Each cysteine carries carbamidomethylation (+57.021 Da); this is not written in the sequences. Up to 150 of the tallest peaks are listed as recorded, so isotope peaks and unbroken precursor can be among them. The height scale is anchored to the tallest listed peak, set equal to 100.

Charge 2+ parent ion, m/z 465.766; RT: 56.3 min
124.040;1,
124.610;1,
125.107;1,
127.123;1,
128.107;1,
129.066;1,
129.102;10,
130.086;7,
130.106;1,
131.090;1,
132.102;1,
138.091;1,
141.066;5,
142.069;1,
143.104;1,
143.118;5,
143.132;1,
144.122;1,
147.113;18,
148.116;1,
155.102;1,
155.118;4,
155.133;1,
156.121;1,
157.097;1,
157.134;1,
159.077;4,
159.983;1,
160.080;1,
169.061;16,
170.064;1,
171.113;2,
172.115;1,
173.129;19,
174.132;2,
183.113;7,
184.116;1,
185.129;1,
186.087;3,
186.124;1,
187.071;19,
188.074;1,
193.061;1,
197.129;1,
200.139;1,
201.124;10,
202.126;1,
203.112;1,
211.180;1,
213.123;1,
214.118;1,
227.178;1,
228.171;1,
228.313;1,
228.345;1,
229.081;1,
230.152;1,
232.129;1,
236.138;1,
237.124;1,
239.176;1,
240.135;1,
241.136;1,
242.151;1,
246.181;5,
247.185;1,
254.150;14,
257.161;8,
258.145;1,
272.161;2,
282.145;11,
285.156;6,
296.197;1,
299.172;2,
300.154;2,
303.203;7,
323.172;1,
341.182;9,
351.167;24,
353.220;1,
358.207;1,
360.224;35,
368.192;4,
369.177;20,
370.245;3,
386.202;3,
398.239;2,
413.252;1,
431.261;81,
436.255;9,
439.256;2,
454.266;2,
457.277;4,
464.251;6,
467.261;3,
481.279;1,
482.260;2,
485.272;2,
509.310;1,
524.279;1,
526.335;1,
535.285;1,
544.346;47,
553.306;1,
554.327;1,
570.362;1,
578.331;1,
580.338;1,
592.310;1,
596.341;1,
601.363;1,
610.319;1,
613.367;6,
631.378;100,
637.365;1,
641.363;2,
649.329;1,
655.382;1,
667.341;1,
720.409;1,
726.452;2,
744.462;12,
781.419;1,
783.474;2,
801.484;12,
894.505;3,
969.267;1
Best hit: EGLSLAGGVK (high, 99%)
PTMs: none
Intensity explained: 79%
Precursor neutral mass: 929.517 Da
Cleavage: one end was not made by the enzyme
Order not shown by the fragments: none
Ions assigned:
internal AG 129.066
y1-H2O 129.102
y1-NH3 130.086
y1-H2O iso1 130.106
y1-NH3 iso1 131.090
internal GL-CO 143.118
internal GL-CO iso1 144.122
y1 147.113
y1 iso1 148.116
internal GV 157.097
internal LA-CO 157.134
a2 159.077
a2 iso1 160.080
b2-H2O 169.061
b2-H2O iso1 170.064
internal GL 171.113
internal GL iso1 172.115
internal LS-CO 173.129
internal LS-CO iso1 174.132
internal LS-H2O 183.113
internal LS-H2O iso1 184.116
internal LA 185.129
internal AGG 186.087
b2 187.071
b2 iso1 188.074
internal LS 201.124
internal LS iso1 202.126
internal GGV 214.118
y2-H2O 228.171
internal GLS-H2O 240.135
internal GLS-H2O iso1 241.136
internal LAG 242.151
y2 246.181
y2 iso1 247.185
internal GLS 258.145
a3 272.161
b3-H2O 282.145
internal AGGV 285.156
internal LAGG 299.172
b3 300.154
y3 303.203
y4 360.224
b4-H2O 369.177
y5 431.261
b5-H2O 482.260
y6 544.346
b7-H2O 610.319
y7-H2O 613.367
y7 631.378
b8-H2O 667.341
y8-H2O 726.452
y8 744.462
y9-H2O 783.474
y9 801.484

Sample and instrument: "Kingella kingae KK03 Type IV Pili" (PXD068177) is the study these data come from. The sample was prepared from Kingella kingae PYKK081. Recorded for this sample: strain: KK03; genotype: wild type; material: purified type IV pili; medium: chocolate agar. The digest was prepared with trypsin. Data acquired on Orbitrap Exploris 480.